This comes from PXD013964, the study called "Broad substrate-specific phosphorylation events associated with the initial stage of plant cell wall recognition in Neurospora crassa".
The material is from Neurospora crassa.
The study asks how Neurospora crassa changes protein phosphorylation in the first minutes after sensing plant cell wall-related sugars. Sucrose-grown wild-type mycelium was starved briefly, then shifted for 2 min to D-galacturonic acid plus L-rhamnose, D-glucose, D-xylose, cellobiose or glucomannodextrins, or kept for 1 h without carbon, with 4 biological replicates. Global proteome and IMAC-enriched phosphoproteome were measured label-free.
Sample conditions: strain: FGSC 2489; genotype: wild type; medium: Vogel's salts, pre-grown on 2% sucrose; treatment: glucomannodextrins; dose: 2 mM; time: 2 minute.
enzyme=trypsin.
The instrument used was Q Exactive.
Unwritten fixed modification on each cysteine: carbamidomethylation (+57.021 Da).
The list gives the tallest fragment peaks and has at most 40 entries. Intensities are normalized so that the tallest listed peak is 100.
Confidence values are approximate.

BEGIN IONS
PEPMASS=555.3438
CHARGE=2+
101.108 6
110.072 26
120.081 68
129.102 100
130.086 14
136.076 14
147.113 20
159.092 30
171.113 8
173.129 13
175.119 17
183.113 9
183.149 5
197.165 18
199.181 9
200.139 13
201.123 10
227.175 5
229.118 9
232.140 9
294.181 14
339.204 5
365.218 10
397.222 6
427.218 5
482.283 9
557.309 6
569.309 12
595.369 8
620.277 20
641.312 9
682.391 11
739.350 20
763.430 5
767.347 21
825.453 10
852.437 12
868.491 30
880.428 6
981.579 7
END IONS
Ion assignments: {"147.113": "y1 +K", "294.181": "y2 +F", "365.218": "y3 +A", "569.309": "y5 +GF", "682.391": "y6 +L", "868.491": "y8 +SV", "981.579": "y9 +I", "482.283": "b9++", "129.102": "y1-H2O", "130.086": "y1-NH3", "101.108": "a1", "120.081": "F immonium"}
Interpretation: KISVLGFAFK, probable, 90%
Formula: C55H88N12O12 | Calculated monoisotopic mass: 1108.6645 Da | Mass error: +7.7 ppm | Matched intensity: 48% | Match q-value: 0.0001 | Residues the ladder does not order: S3-V4, G6-F7